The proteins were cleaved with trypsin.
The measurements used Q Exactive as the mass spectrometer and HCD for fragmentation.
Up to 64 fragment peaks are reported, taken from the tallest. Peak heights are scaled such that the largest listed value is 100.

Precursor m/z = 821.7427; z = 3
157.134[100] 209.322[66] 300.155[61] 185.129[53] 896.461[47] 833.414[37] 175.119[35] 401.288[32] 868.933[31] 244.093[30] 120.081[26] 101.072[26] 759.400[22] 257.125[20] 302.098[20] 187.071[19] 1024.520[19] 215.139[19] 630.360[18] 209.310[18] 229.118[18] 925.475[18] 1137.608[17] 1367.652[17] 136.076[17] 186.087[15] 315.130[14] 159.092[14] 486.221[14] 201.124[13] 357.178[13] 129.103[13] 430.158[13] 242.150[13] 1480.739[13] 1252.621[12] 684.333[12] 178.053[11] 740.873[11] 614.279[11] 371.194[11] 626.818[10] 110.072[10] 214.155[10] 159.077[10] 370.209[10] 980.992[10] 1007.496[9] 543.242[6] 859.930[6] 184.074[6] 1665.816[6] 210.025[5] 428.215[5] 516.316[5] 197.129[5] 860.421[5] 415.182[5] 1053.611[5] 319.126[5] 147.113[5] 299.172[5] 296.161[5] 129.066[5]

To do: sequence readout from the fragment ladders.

For the precursor at m/z 821.7427 in charge state 3+, the neutral mass is 2462.206 Da.

y series, C-terminal residue first, counted from water plus a proton (19.018):
y1 175.119: +156.101 = R
y3 401.288: +226.169 = maybe L/I + L/I
y4 516.316: +115.028 = D
y5 630.360: +114.044 = N
y6 759.400: +129.040 = E
y7 896.461: +137.061 = H
y8 1024.520: +128.059 = Q
y9 1137.608: +113.088 = L/I
y10 1252.621: +115.013 = D
y11 1367.652: +115.031 = D
y12 1480.739: +113.087 = L/I
y14 1665.816: +185.077 = a gap that fits A + N, or G + Q (order open)
From: last y ion; to: whole peptide (MH+); difference: 797.40 = a gap of unknown composition

Stepping through the b ions from the N-terminus, beginning from a proton (1.007):
b2 185.129: +184.122 = a gap that fits A + L/I (order open)
b3 300.155: +115.026 = D
b4 371.194: +71.039 = A
b5 486.221: +115.027 = D
b6 614.279: +128.058 = Q

b 614.279 plus y 1665.816 differs from the neutral mass plus two protons by 184.13 = a gap that fits A + L/I (order open)

These singly charged ions give only part of the sequence: [184.122 Da]DADQ[184.13 Da][185.077 Da]LDDLQHEND[226.169 Da]R. Leu and Ile weigh the same, so both are written L.

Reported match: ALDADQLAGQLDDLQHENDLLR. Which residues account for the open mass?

184.122: AL, 184.121 by calculation
184.13: LA, 184.121 by calculation
185.077: GQ, 185.080 by calculation
226.169: LL, 226.168 by calculation
Whole peptide: calculated 2462.204 Da, measured 2462.206.

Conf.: 99%
Identified fragments: 101.07: imm(Q) | 110.07: imm(H) | 129.07: int(AG) | 157.13: a2 | 159.08: int(DA-28) | 175.12: y1 | 185.13: b2 | 186.09: int(GQ) | 187.07: int(DA) | 201.12: int(LD-28) | 214.16: int(QL-28) | 229.12: int(LD) | 242.15: int(QL) | 244.09: int(DQ) | 257.13: int(AGQ) | 299.17: int(GQL) | 300.16: b3 | 302.10: int(DAD) | 315.13: int(ADQ) | 357.18: int(DQL) | 370.21: int(QLAG) | 371.19: b4 | 401.29: y3 | 415.18: int(LDAD) | 428.22: int(ADQL) | 430.16: int(DADQ) | 486.22: b5 | 516.32: y4 | 614.28: b6 | 626.82: y10^2+ | 630.36: y5 | 684.33: y11^2+ | 740.87: y12^2+ | 759.40: y6 | 833.41: y14^2+ | 859.93: y15-18^2+ | 860.42: y15-17^2+ | 868.93: y15^2+ | 896.46: y7 | 925.48: y16^2+ | 980.99: y17-17^2+ | 1007.50: y8-17 | 1024.52: y8 | 1137.61: y9 | 1252.62: y10 | 1367.65: y11 | 1480.74: y12 | 1665.82: y14